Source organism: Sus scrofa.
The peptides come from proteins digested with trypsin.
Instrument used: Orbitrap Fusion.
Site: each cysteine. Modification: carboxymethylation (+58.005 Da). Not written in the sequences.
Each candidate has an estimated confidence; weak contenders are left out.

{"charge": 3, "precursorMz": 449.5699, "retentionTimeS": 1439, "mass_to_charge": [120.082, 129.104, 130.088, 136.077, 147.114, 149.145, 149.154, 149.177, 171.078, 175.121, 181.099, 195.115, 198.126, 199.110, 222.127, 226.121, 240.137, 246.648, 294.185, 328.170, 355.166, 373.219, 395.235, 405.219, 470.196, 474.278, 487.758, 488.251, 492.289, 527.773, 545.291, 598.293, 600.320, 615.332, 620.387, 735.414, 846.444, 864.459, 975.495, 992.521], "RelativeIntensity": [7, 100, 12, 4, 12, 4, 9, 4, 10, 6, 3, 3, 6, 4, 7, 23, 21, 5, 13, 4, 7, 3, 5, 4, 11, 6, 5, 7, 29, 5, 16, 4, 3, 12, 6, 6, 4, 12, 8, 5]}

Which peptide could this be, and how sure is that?
EKPQEDKPTFK (prob. 99%)

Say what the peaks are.
147.114 -> y1, 294.185 -> y2, 395.235 -> y3, 492.289 -> y4, 246.648 -> y4++, 620.387 -> y5, 735.414 -> y6, 864.459 -> y7, 992.521 -> y8, 545.291 -> y9++, 129.104 -> y1-H2O, 130.088 -> y1-NH3, 474.278 -> y4-H2O, 846.444 -> y7-H2O, 975.495 -> y8-NH3, 487.758 -> y8-H2O++, 488.251 -> y8-NH3++, 240.137 -> b2-H2O, 355.166 -> b6-H2O++, 181.099 -> int PT-H2O, 198.126 -> int PQ-CO, 199.110 -> int PT, 226.121 -> int PQ, 470.196 -> int PQED, 598.293 -> int PQEDK, 120.082 -> immonium F